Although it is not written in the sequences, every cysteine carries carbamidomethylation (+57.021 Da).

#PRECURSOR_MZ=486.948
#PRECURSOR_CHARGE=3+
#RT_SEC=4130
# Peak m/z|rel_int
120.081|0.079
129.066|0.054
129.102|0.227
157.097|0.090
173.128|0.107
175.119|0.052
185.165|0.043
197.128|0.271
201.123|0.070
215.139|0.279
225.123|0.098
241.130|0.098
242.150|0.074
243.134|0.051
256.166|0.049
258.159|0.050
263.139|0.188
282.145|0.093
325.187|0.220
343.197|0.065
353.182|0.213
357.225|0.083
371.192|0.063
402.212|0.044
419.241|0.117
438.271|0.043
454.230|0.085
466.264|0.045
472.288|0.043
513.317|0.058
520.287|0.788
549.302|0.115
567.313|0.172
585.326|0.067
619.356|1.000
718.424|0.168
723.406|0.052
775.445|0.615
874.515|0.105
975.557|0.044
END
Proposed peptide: EIGALTVGVVTRPF [tentative, 50%]; else ELGALTVGVVTRPF [tentative, 50%]
Measured neutral mass: 1457.822 Da
Assigned peaks under the best match: 120.081 = immonium F, 129.066 = int GA, 129.102 = int VG-CO, 157.097 = int VG, 173.128 = int TV-CO, 201.123 = int TV, 215.139 = a2, 225.123 = b2-H2O, 242.150 = int IGA, 243.134 = b2, 256.166 = int VGV, 263.139 = y2, 282.145 = b3-H2O, 343.197 = a4, 353.182 = b4-H2O, 357.225 = int VTR, 371.192 = b4, 402.212 = y3-NH3, 419.241 = y3, 466.264 = b5-H2O, 520.287 = y4, 567.313 = b6-H2O, 585.326 = b6, 619.356 = y5, 718.424 = y6, 723.406 = b8-H2O, 775.445 = y7, 874.515 = y8, 975.557 = y9

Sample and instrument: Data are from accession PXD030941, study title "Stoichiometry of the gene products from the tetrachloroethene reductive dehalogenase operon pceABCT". Derived from Dehalobacter restrictus. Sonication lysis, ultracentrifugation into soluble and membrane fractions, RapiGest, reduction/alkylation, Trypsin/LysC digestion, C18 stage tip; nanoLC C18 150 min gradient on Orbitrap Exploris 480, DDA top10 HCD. Digestion enzyme: trypsin. Instrument: Orbitrap Exploris 480 (fragmentation by HCD).